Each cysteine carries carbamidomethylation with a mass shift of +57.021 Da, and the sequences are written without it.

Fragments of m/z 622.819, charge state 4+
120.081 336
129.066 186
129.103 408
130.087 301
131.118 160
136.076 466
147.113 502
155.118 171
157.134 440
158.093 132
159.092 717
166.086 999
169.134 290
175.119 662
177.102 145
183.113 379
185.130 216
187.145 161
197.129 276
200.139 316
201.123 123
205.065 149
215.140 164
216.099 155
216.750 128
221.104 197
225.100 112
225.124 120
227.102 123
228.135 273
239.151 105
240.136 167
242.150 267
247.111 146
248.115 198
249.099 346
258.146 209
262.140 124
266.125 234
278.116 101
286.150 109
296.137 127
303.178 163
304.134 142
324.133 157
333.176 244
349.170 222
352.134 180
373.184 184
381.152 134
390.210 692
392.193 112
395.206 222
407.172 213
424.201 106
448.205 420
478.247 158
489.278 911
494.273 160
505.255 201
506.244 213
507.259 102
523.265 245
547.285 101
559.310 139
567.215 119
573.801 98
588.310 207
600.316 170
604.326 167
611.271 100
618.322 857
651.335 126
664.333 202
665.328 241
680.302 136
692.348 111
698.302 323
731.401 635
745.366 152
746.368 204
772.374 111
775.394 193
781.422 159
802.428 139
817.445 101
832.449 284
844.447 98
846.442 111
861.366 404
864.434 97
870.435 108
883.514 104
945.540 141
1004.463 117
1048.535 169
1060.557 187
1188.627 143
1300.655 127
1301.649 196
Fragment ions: 175.119 y1; 303.178 y2; 390.210 y3; 489.278 y4; 618.322 y5; 731.401 y6; 832.449 y7; 945.540 y8; 1060.557 y9; 1188.627 y10; 242.150 b2; 692.348 b6; 864.434 b8; 1300.655 b12; 772.374 b14(2+); 158.093 y1-NH3; 286.150 y2-NH3; 373.184 y3-NH3; 600.316 y5-H2O; 225.124 b2-NH3; 775.394 b7-H2O; 424.201 b8-NH3(2+); 870.435 b16-H2O(2+); 324.133 internal-GEH; 381.152 internal-HQD; 1301.649 b12 isotope
Call: LQQHGQTALGEHQDITLEVSQR
Match probability: 0.99
PTMs: none
Theoretical neutral mass: 2487.2466 Da
Matched intensity: 30%
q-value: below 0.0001
Protein: Iron-containing alcohol dehydrogenase (PMI0025, B4F2Z3)
Location: 358-379
Measured neutral mass: 2487.247 Da
Residues the ladder does not order: L1-Q2, Q3-Q6, T7-A8, L9-H12

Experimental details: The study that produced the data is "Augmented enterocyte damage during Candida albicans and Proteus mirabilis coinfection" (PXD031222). Species in the dataset: Candida albicans and Proteus mirabilis HI4320. Protease for the digest: trypsin. Instrument | Q Exactive HF.